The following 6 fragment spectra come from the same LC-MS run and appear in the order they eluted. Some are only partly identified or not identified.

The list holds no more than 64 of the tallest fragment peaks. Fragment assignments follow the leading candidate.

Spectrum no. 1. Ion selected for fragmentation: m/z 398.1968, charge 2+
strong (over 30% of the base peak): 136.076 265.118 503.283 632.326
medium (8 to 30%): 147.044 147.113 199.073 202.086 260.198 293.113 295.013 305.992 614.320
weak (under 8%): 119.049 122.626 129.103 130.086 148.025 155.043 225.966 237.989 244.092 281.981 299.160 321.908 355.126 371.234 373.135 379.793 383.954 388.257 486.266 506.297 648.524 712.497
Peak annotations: y1 at 147.113, y2 at 260.198, y3 at 388.257, y4 at 503.283, y5 at 632.326, b2 at 293.113, y1-H2O at 129.103, y1-NH3 at 130.086, y5-H2O at 614.320, a2 at 265.118, int. DQ at 244.092, int. EDQ-H2O at 355.126, int. EDQ at 373.135, immonium Y at 136.076
Match: YEDQLK
Probability correct: 0.99

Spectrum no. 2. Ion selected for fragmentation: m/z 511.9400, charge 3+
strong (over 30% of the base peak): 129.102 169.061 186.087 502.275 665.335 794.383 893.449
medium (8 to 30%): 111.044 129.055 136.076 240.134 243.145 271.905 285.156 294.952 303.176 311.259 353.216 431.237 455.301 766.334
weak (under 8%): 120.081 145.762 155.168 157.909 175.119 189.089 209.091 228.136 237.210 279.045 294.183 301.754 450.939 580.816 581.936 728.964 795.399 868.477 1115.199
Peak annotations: y1 at 175.119, y2 at 303.176, y3 at 431.237, y4 at 502.275, y5 at 665.335, y6 at 794.383, y7 at 893.449, b2 at 186.087, b3 at 285.156, b2-NH3 at 169.061, immonium Y at 136.076
Match: ANVLN[Deamidated]KVEYAQQR
Probability correct: 0.90
Other candidates: ANVLNKVEYAQQR picked at isotope +1 (0.10)
Protein match: Transmembrane protein 9B (TMEM9B, Q9NQ34)

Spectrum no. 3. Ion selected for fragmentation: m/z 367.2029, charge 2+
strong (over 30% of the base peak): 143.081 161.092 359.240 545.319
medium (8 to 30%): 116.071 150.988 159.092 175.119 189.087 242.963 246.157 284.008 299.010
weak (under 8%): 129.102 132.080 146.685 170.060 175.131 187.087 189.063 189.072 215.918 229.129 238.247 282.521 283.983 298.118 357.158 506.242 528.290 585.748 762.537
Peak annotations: y1 at 175.119, y2 at 246.157, y3 at 359.240, y4 at 545.319, b2 at 189.087, y2-NH3 at 229.129, y4-NH3 at 528.290, b3-H2O at 357.158, a2 at 161.092, immonium W at 159.092
Match: STWLAR
Probability correct: 0.95
Protein match: Beta-1,3-galactosyltransferase 6 (B3GALT6, Q96L58)

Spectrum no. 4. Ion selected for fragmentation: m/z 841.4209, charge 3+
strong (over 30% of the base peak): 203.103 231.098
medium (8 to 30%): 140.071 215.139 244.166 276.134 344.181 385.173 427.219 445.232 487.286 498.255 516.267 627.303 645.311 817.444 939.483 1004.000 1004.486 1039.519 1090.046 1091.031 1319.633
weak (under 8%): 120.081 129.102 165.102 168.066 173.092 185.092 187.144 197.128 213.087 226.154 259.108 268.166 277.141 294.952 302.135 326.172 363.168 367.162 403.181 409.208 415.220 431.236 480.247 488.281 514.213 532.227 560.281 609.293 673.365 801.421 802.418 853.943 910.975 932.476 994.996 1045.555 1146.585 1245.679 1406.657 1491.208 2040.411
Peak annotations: y2 at 244.166, y5 at 487.286, y8 at 817.444, y9 at 932.476, y10 at 1045.555, y12 at 1245.679, y17++ at 853.943, y18++ at 910.975, y19++ at 939.483, y20++ at 1004.000, y21++ at 1039.519, y22++ at 1090.046, y23++ at 1146.585, b2 at 231.098, b3 at 344.181, b4 at 445.232, b5 at 516.267, b6 at 645.311, y1-H2O at 129.102, y2-H2O at 226.154, y20-H2O++ at 994.996, b2-H2O at 213.087, b3-H2O at 326.172, b4-H2O at 427.219, b5-H2O at 498.255, b6-H2O at 627.303, a2 at 203.103, int. TA at 173.092, int. IT-CO at 187.144, int. VP at 197.128, int. IT at 215.139, int. TAE at 302.135, int. EITA at 415.220
Match: TEITAEGNASTTTTVIDSKN[Deamidated]GSVPK
Probability correct: 0.99
Protein match: Triadin (TRDN, Q13061)

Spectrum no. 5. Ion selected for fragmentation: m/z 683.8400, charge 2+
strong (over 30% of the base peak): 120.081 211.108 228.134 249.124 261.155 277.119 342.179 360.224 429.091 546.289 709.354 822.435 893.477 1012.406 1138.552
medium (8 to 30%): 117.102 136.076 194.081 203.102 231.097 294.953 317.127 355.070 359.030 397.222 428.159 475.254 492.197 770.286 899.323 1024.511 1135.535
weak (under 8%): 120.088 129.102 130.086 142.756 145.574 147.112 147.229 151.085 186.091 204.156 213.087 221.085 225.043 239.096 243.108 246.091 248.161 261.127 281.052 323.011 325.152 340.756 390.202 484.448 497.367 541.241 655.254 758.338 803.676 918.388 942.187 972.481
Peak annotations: y1 at 147.112, y3 at 261.155, y4 at 360.224, y5 at 475.254, y6 at 546.289, y7 at 709.354, y8 at 822.435, y9 at 893.477, y10 at 1024.511, y11 at 1138.552, b2 at 228.134, b3 at 342.179, y1-H2O at 129.102, y1-NH3 at 130.086, b2-NH3 at 211.108, b3-NH3 at 325.152, int. QN at 243.108, int. NM at 246.091, int. NMA at 317.127, immonium Y at 136.076
Match: VQNMALYADVGGK picked at isotope +1
Probability correct: 0.90
Protein match: Translocon-associated protein subunit delta (SSR4, P51571)

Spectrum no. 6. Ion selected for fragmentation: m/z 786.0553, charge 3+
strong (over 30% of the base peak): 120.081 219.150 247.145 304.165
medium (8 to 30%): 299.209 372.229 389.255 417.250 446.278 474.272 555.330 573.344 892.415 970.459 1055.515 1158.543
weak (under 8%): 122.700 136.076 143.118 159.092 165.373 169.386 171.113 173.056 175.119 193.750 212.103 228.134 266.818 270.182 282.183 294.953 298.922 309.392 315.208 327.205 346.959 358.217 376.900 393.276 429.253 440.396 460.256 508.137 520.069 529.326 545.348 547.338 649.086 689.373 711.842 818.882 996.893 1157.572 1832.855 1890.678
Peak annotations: y1 at 175.119, y9 at 1158.543, y11++ at 711.842, y13++ at 818.882, y14++ at 892.415, y16++ at 970.459, y18++ at 1055.515, b2 at 247.145, b3 at 304.165, b4 at 417.250, b5 at 474.272, b6 at 573.344, b6-H2O at 555.330, a2 at 219.150, a4 at 389.255, a5 at 446.278, a6 at 545.348, int. GL-CO at 143.118, int. GL at 171.113, int. GLG at 228.134, int. VGL at 270.182, int. VGLG at 327.205, immonium F at 120.081, immonium Y at 136.076
Match: FVGLGVFVDTYPN[Deamidated]EEKQQER
Probability correct: 0.35
Other candidates: FVGLGVFVDTYPNEEKQQ[Deamidated]ER (0.30); FVGLGVFVDTYPNEEKQ[Deamidated]QER (0.20)
Protein match: VIP36-like protein (LMAN2L, Q9H0V9)

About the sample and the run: Biological source: Homo sapiens. Protease used: trypsin. These are HCD spectra.